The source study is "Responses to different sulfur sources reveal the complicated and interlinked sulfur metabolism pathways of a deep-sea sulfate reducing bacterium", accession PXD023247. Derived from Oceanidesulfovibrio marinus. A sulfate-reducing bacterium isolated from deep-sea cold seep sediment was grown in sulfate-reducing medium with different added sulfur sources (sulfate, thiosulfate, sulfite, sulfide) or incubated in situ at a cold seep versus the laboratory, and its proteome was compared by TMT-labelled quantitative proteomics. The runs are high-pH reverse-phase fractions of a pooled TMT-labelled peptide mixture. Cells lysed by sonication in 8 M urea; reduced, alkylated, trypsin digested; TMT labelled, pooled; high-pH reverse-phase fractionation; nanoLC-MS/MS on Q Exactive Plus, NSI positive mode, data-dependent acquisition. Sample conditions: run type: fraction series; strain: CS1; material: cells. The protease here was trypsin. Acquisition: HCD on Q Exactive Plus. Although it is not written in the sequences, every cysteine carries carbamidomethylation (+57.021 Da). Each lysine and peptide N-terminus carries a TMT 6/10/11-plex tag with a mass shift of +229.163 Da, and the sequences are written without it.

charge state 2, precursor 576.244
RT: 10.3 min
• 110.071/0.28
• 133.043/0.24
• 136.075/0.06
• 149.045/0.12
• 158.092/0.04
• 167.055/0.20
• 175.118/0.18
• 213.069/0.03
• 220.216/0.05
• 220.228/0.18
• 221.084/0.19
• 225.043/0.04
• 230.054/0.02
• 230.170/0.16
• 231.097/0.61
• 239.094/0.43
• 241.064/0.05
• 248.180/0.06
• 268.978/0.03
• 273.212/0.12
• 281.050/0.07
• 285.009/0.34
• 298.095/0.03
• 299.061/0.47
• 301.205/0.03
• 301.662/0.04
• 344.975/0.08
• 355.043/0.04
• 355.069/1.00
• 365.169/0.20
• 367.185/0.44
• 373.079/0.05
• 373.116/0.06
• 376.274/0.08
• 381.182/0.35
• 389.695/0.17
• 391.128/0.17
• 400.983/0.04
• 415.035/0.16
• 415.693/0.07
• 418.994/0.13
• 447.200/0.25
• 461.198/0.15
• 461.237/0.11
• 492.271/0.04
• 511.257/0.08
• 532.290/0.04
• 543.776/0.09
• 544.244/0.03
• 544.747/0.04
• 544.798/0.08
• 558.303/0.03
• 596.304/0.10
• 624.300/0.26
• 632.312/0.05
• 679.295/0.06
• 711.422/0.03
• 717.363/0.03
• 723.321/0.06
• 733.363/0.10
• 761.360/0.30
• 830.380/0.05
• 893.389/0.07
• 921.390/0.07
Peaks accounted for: 231.097 -> y2 +PD; 391.128 -> y3 +C; 301.205 -> b1 +A; 461.237 -> b2 +C; 624.300 -> b3 +Y; 761.360 -> b4 +H; 381.182 -> b4²⁺; 921.390 -> b5 +C; 461.198 -> b5²⁺; 373.116 -> y3-H2O; 273.212 -> a1; 596.304 -> a3; 733.363 -> a4; 893.389 -> a5; 110.071 -> Imm-H; 133.043 -> Imm-C(cam); 136.075 -> Imm-Y; 230.170 -> cleaved tag
Possible sequences: {"ACYHCPD": "90%"}
Formula: C45[13C]4H71N12[15N]O15S2
Explained intensity: 35%
Bonds covered: 5 of 6
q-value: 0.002
Order not fixed by the main ion series: P6-D7